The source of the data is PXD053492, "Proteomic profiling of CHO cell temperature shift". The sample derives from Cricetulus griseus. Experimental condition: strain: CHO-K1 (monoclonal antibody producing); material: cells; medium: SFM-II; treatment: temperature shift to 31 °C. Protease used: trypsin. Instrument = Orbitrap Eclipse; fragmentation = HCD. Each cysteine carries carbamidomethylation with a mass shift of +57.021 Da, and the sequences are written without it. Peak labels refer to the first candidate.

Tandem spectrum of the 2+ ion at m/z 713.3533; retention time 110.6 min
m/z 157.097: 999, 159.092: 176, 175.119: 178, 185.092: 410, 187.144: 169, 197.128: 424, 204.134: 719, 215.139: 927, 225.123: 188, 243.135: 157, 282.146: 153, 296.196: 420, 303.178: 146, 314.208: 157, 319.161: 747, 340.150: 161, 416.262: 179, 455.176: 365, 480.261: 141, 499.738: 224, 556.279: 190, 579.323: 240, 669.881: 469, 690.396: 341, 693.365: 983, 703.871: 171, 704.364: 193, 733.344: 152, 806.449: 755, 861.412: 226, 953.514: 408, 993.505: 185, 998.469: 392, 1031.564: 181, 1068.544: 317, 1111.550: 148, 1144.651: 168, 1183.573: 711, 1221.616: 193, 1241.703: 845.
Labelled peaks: 175.119 y1, 215.139 a2, 225.123 b2-H2O, 243.135 b2, 303.178 y2, 340.150 b3-H2O, 416.262 y3, 455.176 b4-H2O, 579.323 y4, 693.365 y5, 733.344 b6, 806.449 y6, 953.514 y7, 1068.544 y8, 1183.573 y9
Proposed sequence: ELN[+0.9840]DFINYLQR (0.99)
Modifications: deamidation on N3; Elemental formula: C64H96N16O21; Calculated mass: 1424.6936 Da; Precursor mass error: -1.1 ppm; Explained intensity: 41%; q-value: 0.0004; Precursor neutral mass: 1424.692 Da